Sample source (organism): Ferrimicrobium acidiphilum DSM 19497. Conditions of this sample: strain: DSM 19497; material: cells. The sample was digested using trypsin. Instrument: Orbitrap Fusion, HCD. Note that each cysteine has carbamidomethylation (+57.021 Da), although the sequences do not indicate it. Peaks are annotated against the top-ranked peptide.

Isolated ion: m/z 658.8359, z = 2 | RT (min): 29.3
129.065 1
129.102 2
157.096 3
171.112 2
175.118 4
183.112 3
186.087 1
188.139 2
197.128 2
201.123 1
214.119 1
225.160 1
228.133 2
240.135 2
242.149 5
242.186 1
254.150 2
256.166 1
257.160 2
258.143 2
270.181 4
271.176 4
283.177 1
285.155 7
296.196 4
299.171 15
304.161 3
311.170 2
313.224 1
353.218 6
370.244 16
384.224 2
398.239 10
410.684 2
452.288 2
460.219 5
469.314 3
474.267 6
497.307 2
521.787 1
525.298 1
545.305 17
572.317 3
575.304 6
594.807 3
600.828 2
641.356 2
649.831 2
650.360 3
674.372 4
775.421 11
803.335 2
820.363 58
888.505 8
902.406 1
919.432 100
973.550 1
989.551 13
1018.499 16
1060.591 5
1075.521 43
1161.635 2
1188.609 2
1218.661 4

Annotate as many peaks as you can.
y8+ = 919.43; y7+ = 820.36; y10+ = 1075.52; y5+ = 545.31; y9+ = 1018.50; a5+ = 370.24; b4+ = 299.17; b5+ = 398.24; y4+ = 474.27; y8++ = 460.22; b3+ = 242.15; int. LGV = 270.18; a4+ = 271.18; y1+ = 175.12; a6+ = 469.31; y11++ = 594.81; int. GV = 157.10; y2+ = 304.16; y11+ = 1188.61; y7++ = 410.68; precursor-H2O++ = 649.83; b6+ = 497.31; int. GV-CO = 129.10; y7-NH3+ = 803.34; int. LG = 171.11; int. GVV = 256.17; y8-NH3+ = 902.41; b2+ = 129.07

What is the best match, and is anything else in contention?
GALGVVCDAGIER
ID confidence: 99%
Also possible: none found